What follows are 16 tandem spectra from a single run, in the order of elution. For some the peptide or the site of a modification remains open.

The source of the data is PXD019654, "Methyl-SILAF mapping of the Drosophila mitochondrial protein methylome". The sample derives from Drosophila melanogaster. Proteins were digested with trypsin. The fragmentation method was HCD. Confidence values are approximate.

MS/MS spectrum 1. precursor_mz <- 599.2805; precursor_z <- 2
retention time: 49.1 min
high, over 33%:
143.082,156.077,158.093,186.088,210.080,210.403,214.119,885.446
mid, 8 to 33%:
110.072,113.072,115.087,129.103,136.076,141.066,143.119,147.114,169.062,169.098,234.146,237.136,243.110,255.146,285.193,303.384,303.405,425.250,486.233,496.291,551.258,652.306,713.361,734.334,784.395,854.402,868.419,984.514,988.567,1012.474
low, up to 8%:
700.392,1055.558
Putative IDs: {"NAGTDNEAAVVH": "very strong"}
Calculated mass: 1196.5422 Da | Precursor error: +3.6 ppm | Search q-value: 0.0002 | Peptide ends: one end was not made by the enzyme
Peak identities: H immonium 110.072, y1 156.077, a2 158.093, b2-NH3 169.062, b2 186.088, y2-H2O 237.136, b3 243.110, y2 255.146, y4 425.250, y5 496.291, y8 854.402, y10 1012.474

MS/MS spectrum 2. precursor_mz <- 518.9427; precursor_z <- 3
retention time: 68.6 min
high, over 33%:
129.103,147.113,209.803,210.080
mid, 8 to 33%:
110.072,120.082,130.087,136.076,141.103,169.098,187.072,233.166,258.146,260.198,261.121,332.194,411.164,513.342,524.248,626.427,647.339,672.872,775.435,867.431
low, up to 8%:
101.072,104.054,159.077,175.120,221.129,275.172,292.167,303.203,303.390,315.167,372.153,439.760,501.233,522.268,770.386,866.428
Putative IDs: {"VKMPPSPNEDQIAK picked at isotope +1": "weak"}
Peak identities: Q immonium 101.072, M immonium 104.054, y1-H2O 129.103, y1-NH3 130.087, y1 147.113

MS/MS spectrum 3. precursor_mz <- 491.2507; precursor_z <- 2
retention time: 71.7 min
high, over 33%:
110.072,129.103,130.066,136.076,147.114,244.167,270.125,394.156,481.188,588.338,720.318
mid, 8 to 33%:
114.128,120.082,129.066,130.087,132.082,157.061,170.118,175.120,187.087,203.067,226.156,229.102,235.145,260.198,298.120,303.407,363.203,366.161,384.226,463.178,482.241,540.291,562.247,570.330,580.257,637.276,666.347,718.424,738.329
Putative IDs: {"C(+39.99)LHSVGTPK": "weak"}
Peak identities: H immonium 110.072, y1-H2O 129.103, y1-NH3 130.087, y1 147.114, y2-H2O 226.156, a2 229.102, y2 244.167, y7(2+) 363.203, a3 366.161, y4-H2O 384.226, b3 394.156, b4-H2O 463.178, b4 481.188, parent-H2O(2+) 482.241, b5-H2O 562.247, y6-H2O 570.330, b5 580.257, y6 588.338, b6 637.276, b7-H2O 720.318, b7 738.329

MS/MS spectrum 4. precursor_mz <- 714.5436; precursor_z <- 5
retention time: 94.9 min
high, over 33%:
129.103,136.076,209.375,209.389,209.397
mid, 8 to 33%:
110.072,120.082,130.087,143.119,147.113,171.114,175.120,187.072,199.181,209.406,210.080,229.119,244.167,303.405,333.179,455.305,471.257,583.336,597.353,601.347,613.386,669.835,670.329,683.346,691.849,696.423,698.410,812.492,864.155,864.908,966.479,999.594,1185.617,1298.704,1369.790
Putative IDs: {"IGEYDKDKPAENKDDETC(+57.02)LIHQEYLLDADK picked at isotope +3": "weak"}
Peak identities: H immonium 110.072, y1-H2O 129.103, y1-NH3 130.087, Y immonium 136.076, a2 143.119, y1 147.113, b2 171.114, y3 333.179, y8 966.479

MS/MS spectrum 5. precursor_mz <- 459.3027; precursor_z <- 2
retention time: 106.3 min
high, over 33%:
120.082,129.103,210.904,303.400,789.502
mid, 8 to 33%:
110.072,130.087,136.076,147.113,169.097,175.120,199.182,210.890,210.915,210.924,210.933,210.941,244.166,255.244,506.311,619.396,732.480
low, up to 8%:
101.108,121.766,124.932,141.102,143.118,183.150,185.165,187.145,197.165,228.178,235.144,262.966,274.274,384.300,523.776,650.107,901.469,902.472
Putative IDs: {"KGLIALFR": "very strong"}
Calculated mass: 916.5858 Da | Precursor error: +5.5 ppm | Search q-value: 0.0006 | Organism: Drosophila melanogaster | Peptide ends: one end was not made by the enzyme
Peak identities: a1 101.108, F immonium 120.082, b2-NH3 169.097, y1 175.120, y4 506.311, y5 619.396, y6 732.480, y7 789.502

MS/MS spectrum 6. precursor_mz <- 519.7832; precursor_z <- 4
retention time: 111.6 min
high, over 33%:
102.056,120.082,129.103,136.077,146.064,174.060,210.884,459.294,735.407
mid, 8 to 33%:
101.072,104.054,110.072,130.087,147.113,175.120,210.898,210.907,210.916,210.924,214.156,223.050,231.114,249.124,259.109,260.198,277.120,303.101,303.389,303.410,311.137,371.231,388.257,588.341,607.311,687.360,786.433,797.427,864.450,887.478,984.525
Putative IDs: {"KYSVEISGGLGPTVEHVFR picked at isotope +1": "strong"}
Calculated mass: 2074.0847 Da | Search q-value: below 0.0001 | Organism: Drosophila melanogaster
Peak identities: E immonium 102.056, H immonium 110.072, F immonium 120.082, Y immonium 136.077, y1 175.120, b5 607.311, y5 687.360, y6 786.433, b8 864.450, y7 887.478, y8 984.525

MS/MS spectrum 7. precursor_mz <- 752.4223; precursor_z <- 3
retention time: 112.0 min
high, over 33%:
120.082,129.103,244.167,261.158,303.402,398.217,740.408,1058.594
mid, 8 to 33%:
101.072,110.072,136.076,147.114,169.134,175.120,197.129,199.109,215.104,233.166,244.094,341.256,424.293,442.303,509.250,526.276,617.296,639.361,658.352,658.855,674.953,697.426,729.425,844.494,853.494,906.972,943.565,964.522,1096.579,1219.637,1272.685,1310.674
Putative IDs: {"KLVTPTGFVDVDQLTLQHNK picked at isotope +2": "very strong"}
Calculated mass: 2252.2165 Da | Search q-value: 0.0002 | Organism: Drosophila melanogaster
Peak identities: Q immonium 101.072, H immonium 110.072, F immonium 120.082, y1-H2O 129.103, y1 147.114, int(TP) 199.109, int(VD) 215.104, int(DQ) 244.094, y2 261.158, b3 341.256, y3 398.217, b4-H2O 424.293, b4 442.303, y4-NH3 509.250, y4 526.276, int(PTGFVD) 617.296, y5 639.361, b7 697.426, y6 740.408, b8 844.494, y7 853.494, b9 943.565, y8-NH3 964.522, b10 1058.594, y9 1096.579, b12 1272.685, y11 1310.674

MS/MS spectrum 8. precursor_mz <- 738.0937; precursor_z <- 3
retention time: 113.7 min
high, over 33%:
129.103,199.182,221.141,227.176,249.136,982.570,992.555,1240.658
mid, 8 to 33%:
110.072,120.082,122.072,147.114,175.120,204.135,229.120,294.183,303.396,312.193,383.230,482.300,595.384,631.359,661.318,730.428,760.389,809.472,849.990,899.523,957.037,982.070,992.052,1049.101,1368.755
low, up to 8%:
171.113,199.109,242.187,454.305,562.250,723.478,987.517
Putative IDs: {"ILGELWPTWGGKVTKPSRGK picked at isotope +2": "moderate"}
Peak identities: y1-H2O 129.103, y1 147.114, a2 199.182, y2 204.135, b2 227.176, b7 809.472, y16(2+) 899.523, y18(2+) 992.555, y19(2+) 1049.101

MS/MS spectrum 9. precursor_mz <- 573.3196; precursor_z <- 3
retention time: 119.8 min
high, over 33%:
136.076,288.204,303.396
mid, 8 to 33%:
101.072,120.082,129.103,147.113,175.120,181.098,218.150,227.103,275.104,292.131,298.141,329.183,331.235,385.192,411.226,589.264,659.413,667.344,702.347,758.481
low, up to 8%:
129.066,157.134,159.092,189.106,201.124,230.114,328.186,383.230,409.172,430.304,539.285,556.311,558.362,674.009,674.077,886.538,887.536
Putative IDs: {"YQPEALQQVTQVLAK picked at isotope +2": "very strong"}
Calculated mass: 1714.9254 Da | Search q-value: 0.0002
Peak identities: Q immonium 101.072, y1-H2O 129.103, Y immonium 136.076, y1 147.113, y2-NH3 201.124, y2 218.150, b2-NH3 275.104, b2 292.131, int(PEA) 298.141, int(QVT) 329.183, y3 331.235, int(PEAL) 411.226, y4 430.304, int(PEALQ) 539.285, y5 558.362, b5 589.264, y6 659.413, int(PEALQQ) 667.344, b6 702.347, y7 758.481, y8 886.538, y8 isotope 887.536

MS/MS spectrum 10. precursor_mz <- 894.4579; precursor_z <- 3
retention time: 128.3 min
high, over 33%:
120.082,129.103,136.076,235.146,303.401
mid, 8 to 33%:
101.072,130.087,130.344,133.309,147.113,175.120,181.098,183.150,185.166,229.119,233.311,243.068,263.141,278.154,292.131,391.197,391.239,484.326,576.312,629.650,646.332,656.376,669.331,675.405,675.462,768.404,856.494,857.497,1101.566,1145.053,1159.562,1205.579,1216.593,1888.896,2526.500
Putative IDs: {"VYQSLC(+57.02)DKGLGNKDFSVVYDLMK picked at isotope +2": "strong"}
Calculated mass: 2678.3084 Da | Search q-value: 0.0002
Peak identities: Q immonium 101.072, F immonium 120.082, y1-H2O 129.103, y1-NH3 130.087, Y immonium 136.076, y1 147.113, int(DL) 229.119, a2 235.146, b2 263.141, y2 278.154, int(YQ) 292.131, b3 391.197, y3 391.239, y5 669.331, y6 768.404, y9 1101.566, b20(2+) 1145.053, y10 1216.593

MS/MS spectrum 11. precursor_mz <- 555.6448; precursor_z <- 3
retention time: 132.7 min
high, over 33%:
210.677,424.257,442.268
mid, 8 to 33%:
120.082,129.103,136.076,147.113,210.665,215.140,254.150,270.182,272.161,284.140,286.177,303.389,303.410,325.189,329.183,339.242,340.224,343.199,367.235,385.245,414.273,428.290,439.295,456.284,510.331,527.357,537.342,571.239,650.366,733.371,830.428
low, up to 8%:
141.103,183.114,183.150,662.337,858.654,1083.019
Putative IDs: {"VGPLPWLAPATDDAIK picked at isotope +1": "strong"}
Calculated mass: 1662.8981 Da | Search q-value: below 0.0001 | Organism: Drosophila melanogaster
Peak identities: a2 129.103, y1 147.113, b3 254.150, a4 339.242, b4 367.235, b6 650.366, y6 662.337, y7 733.371, y8 830.428

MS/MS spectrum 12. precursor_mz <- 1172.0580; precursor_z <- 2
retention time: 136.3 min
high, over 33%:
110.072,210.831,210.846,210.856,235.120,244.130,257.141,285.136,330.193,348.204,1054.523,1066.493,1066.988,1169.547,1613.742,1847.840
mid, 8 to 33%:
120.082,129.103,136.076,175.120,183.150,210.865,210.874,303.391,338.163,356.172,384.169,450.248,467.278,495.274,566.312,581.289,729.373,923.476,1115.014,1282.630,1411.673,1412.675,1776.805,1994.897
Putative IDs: {"IPHFAYSDEIDMTQLMQFR picked at isotope +1": "very strong"}
Calculated mass: 2341.0871 Da | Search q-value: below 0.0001 | Organism: Drosophila melanogaster
Peak identities: H immonium 110.072, F immonium 120.082, Y immonium 136.076, y1 175.120, a2 183.150, int(PH) 235.120, int(HF-CO) 257.141, int(HF) 285.136, b3-H2O 330.193, b3 348.204, int(HFA) 356.172, y3 450.248, a4 467.278, b4 495.274, b5 566.312, y4 581.289, b6 729.373, y7 923.476, y8 1054.523, y17(2+) 1066.493, y17(2+) isotope 1066.988, y18(2+) 1115.014, y9 1169.547, y10 1282.630, y11 1411.673, y11 isotope 1412.675, y13 1613.742, y14 1776.805, y15 1847.840, y16 1994.897

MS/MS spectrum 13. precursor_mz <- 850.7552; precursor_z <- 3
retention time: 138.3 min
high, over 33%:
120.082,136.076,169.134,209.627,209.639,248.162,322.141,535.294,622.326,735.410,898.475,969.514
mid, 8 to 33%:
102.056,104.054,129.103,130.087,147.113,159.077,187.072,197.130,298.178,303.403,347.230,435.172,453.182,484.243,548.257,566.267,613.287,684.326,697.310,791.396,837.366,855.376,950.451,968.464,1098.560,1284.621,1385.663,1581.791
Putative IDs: {"SAYMLMTGLPVTGEEAYISGMVTK picked at isotope +1": "very strong"}
Calculated mass: 2548.2263 Da | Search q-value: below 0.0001 | Organism: Drosophila melanogaster
Peak identities: E immonium 102.056, M immonium 104.054, y1-H2O 129.103, y1-NH3 130.087, Y immonium 136.076, y1 147.113, b2 159.077, int(PV-CO) 169.134, int(GE) 187.072, int(PV) 197.130, y2 248.162, int(PVT) 298.178, b3 322.141, y3 347.230, b4-H2O 435.172, b4 453.182, int(PVTGE) 484.243, y5 535.294, b5-H2O 548.257, b5 566.267, int(PVTGEE) 613.287, y6 622.326, y13-H2O(2+) 684.326, b6 697.310, y7 735.410, y15(2+) 791.396, b8-H2O 837.366, b8 855.376, y8 898.475, b9-H2O 950.451, b9 968.464, y9 969.514, y10 1098.560, y12 1284.621, y13 1385.663, y15 1581.791

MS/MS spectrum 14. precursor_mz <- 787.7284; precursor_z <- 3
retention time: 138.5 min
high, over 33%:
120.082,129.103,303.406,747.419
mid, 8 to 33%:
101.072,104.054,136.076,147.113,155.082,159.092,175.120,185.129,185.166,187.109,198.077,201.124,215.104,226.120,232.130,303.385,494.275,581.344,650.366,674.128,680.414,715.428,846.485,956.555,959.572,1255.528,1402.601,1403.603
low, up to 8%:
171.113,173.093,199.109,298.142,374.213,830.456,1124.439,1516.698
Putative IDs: {"EDAMTN(+0.98)GHGIDLFIVPGVAFTR": "moderate"}
Peak identities: M immonium 104.054, F immonium 120.082, int(PG) 155.082, int(GI) 171.113, y1 175.120, y7(2+) 374.213, y4 494.275, y6 650.366, y7 747.419, y8 846.485, y9 959.572, b11-H2O 1124.439, b12 1255.528, b13 1402.601, b13 isotope 1403.603

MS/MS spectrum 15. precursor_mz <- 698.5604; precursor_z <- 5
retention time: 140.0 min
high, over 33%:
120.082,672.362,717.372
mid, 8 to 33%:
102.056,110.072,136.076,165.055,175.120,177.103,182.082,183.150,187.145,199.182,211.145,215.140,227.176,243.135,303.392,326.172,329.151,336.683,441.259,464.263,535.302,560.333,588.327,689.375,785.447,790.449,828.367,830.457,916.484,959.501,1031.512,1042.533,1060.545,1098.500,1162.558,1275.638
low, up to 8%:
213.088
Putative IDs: {"RAVNFELETLGMRPEQEPILMDMIHAAAFR picked at isotope +3": "strong"}
Calculated mass: 3484.7418 Da | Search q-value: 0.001 | Organism: Drosophila melanogaster
Peak identities: E immonium 102.056, H immonium 110.072, F immonium 120.082, y1 175.120, int(PI-CO) 183.150, int(TL-CO) 187.145, int(IL-CO) 199.182, int(PI) 211.145, int(TL) 215.140, int(IL) 227.176, int(EL) 243.135, y6(2+) 336.683, b4 441.259, y4 464.263, y5 535.302, a5 560.333, b5 588.327, y6 672.362, a6 689.375, b6 717.372, y7 785.447, b7 830.457, y8 916.484, b8 959.501, y9 1031.512, b9-H2O 1042.533, b9 1060.545, y10 1162.558, y11 1275.638

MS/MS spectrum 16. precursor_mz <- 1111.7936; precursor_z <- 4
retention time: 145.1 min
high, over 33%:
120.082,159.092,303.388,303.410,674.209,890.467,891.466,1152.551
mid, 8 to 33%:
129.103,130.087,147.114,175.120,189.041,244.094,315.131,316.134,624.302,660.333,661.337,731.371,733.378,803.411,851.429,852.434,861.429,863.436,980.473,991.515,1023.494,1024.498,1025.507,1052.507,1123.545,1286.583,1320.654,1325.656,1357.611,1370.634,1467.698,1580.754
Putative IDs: {"FGTTLGASYNLEDALWAGLTDTYC(+57.02)KLPM(+15.99)ALTAENLADQYK picked at isotope +2": "weak"}
Peak identities: F immonium 120.082, y1-H2O 129.103, y1-NH3 130.087, y1 147.114, W immonium 159.092, int(AEN) 315.131, int(PM(+15.99)A) 316.134, y5 624.302, y12-NH3(2+) 660.333, y17(3+) 661.337, y7 851.429, y7 isotope 852.434, y8 980.473, y19(2+) 1123.545, y10 1152.551, y14 1580.754